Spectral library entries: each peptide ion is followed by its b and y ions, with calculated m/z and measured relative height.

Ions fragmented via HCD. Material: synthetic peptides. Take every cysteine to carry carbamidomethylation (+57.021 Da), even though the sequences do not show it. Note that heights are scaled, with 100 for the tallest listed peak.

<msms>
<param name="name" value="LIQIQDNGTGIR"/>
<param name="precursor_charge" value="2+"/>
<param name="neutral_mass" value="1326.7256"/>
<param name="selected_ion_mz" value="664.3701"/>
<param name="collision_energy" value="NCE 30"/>
<moz>175.119 227.175 288.203 345.224 355.234 430.715 446.272 468.318 487.257 503.294 551.286 617.337 732.363 860.422 973.506 1101.565 1214.649</moz>
<i>11 31 3 11 65 4 3 6 1 13 6 29 48 100 89 59 1</i>
<annotation>"y1" "b2" "y2" "y3" "b3" "y8^2" "y4" "b4" "y9^2" "y5" "y10^2" "y6" "y7" "y8" "y9" "y10" "y11"</annotation>
</msms>

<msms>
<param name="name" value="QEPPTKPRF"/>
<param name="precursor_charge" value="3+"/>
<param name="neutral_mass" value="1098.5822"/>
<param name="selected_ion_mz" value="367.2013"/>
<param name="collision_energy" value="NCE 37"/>
<moz>166.086 210.124 258.108 322.187 324.695 355.161 373.221 419.240 421.748 547.335 648.383 745.436 842.488</moz>
<i>5 4 2 7 2 2 34 100 12 38 66 77 3</i>
<annotation>"y1" "y3^2" "b2" "y2" "y5^2" "b3" "y6^2" "y3" "y7^2" "y4" "y5" "y6" "y7"</annotation>
</msms>

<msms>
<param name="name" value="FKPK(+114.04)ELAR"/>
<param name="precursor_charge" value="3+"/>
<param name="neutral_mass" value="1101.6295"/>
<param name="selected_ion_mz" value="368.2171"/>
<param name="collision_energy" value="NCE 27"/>
<moz>175.119 246.156 276.171 359.240 365.714 414.240 478.288 488.283 730.421 827.473</moz>
<i>8 9 10 14 2 100 31 22 10 4</i>
<annotation>"y1" "y2" "b2" "y3" "y5^2" "y6^2" "y7^2" "y4" "y5" "y6"</annotation>
</msms>

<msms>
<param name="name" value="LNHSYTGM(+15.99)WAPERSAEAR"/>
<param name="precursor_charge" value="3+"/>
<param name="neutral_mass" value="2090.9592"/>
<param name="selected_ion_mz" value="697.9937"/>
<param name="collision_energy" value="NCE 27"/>
<moz>175.119 228.134 246.156 365.193 452.225 458.236 688.822 739.346 820.878 864.394 923.912 932.923</moz>
<i>12 8 29 29 8 8 29 17 50 100 21 25</i>
<annotation>"y1" "b2" "y2" "b3" "b4" "y8^2" "y12^2" "y13^2" "y14^2" "y15^2" "b16^2" "y16^2"</annotation>
</msms>

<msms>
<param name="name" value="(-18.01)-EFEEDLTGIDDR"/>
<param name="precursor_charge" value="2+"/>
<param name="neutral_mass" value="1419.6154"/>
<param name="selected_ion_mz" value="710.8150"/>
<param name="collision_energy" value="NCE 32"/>
<moz>175.119 259.108 290.146 388.150 405.173 517.193 518.257 575.278 632.220 676.326 745.304 789.410 846.352 904.437 1033.480</moz>
<i>35 20 52 43 52 14 13 89 32 100 3 33 7 40 14</i>
<annotation>"y1" "b2" "y2" "b3" "y3" "b4" "y4" "y5" "b5" "y6" "b6" "y7" "b7" "y8" "y9"</annotation>
</msms>

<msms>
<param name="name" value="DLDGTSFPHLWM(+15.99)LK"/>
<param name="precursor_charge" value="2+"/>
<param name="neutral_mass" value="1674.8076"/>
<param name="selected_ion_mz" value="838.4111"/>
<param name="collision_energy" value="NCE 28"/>
<moz>147.113 229.118 260.197 344.145 401.167 407.232 470.757 502.214 544.292 587.807 589.246 593.312 638.331 666.842 706.396 724.356 736.315 780.898 843.455 940.507 970.427 1083.510 1087.576 1174.608 1269.590 1275.655 1332.677 1416.625 1447.704 1529.709</moz>
<i>8 17 9 11 7 15 8 11 3 6 6 26 8 43 12 32 8 11 9 100 8 12 19 23 6 4 8 4 8 3</i>
<annotation>"y1" "b2" "y2" "b3" "b4" "y3" "y7^2" "b5" "y8^2" "y9^2" "b6" "y4" "y10^2" "y11^2" "y5" "y12^2" "b7" "y13^2" "y6" "y7" "b9" "b10" "y8" "y9" "b11" "y10" "y11" "b12" "y12" "b13"</annotation>
</msms>

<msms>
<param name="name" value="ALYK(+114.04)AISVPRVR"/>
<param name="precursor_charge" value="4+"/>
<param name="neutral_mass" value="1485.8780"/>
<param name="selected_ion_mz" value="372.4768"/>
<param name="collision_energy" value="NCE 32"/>
<moz>175.119 185.128 264.174 274.187 313.708 357.224 413.767 434.926 449.285 527.341 570.354 590.330 626.410 651.886 713.442 826.526 897.563</moz>
<i>9 13 11 1 3 35 33 4 100 13 16 2 3 4 11 3 2</i>
<annotation>"y1" "b2" "y4^2" "y2" "y5^2" "y6^2" "y7^2" "y10^3" "y8^2" "y4" "y9^2" "b4" "y5" "y10^2" "y6" "y7" "y8"</annotation>
</msms>

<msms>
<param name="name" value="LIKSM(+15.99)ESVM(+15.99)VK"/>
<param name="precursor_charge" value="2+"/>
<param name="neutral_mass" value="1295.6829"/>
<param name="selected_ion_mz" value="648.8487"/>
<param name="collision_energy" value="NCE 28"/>
<moz>147.113 227.175 246.181 355.270 393.217 442.302 526.262 535.765 579.317 592.307 708.360 855.395 904.481 942.427 1051.516 1070.522</moz>
<i>11 11 6 2 7 4 2 100 6 16 5 6 2 40 2 25</i>
<annotation>"y1" "b2" "y2" "b3" "y3" "b4" "b9^2" "y9^2" "y5" "y10^2" "y6" "y7" "b8" "y8" "b9" "y9"</annotation>
</msms>

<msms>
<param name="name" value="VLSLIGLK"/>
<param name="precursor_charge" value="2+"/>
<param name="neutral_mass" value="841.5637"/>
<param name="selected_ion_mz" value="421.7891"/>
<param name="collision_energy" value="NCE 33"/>
<moz>147.113 213.160 260.197 300.192 317.218 430.302 543.386 630.419 743.503</moz>
<i>15 16 10 3 45 25 10 100 35</i>
<annotation>"y1" "b2" "y2" "b3" "y3" "y4" "y5" "y6" "y7"</annotation>
</msms>

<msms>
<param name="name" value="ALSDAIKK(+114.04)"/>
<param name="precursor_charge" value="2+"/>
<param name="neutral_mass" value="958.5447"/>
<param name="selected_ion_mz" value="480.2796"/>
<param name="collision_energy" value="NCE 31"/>
<moz>185.128 261.156 272.160 387.187 388.219 389.251 444.761 458.225 502.335 573.372 688.399 775.431 888.515</moz>
<i>30 3 4 7 1 35 3 2 14 23 20 100 3</i>
<annotation>"b2" "y1" "b3" "b4" "y6^2" "y2" "y7^2" "b5" "y3" "y4" "y5" "y6" "y7"</annotation>
</msms>

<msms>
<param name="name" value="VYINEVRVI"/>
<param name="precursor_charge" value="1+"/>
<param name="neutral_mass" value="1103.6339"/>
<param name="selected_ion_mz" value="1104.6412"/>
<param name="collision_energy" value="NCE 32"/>
<moz>263.139 376.223 387.271 486.340 490.266 615.382 619.309 718.377 729.425 842.509 874.478 973.547</moz>
<i>28 11 12 100 7 10 45 9 7 10 73 29</i>
<annotation>"b2" "b3" "y3" "y4" "b4" "y5" "b5" "b6" "y6" "y7" "b7" "b8"</annotation>
</msms>